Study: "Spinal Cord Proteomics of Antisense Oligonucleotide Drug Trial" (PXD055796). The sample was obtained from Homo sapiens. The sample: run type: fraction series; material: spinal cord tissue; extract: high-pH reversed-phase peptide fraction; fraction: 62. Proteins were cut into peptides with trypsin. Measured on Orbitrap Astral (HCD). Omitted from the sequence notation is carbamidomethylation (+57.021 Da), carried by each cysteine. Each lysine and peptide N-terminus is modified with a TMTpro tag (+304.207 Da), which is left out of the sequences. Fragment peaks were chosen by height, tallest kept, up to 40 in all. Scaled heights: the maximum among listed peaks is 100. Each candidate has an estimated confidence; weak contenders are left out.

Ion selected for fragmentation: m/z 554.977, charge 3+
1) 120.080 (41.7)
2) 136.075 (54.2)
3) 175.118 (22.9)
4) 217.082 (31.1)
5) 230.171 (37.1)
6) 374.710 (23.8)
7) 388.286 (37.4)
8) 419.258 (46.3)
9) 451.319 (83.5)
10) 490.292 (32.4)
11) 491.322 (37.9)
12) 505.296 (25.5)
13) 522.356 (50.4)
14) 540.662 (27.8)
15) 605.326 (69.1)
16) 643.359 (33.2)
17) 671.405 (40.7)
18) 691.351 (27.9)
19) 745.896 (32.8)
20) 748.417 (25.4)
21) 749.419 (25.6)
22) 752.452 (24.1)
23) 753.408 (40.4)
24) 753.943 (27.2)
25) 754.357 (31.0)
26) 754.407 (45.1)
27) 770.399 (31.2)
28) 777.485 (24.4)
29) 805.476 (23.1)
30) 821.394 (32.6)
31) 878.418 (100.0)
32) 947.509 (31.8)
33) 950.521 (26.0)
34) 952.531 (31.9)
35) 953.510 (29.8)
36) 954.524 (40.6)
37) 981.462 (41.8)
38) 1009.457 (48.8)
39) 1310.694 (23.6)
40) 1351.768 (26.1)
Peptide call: SVQETYEAK 95%
Molecular formula: C61[13C]14H121N13[15N]4O24 | Theoretical neutral mass: 1661.9121 Da | From protein: Septin-10 (SEPTIN10, Q9P0V9) | Location: 343-351 | Taxon: Homo sapiens | Cleavage: one end was not made by the enzyme | Residues whose order the peaks leave open: S1-V2, Q3-E4, T5-E7
Labelled peaks: 136.075 imm(Y); 451.319 y1; 491.322 b2; 522.356 y2; 748.417 b4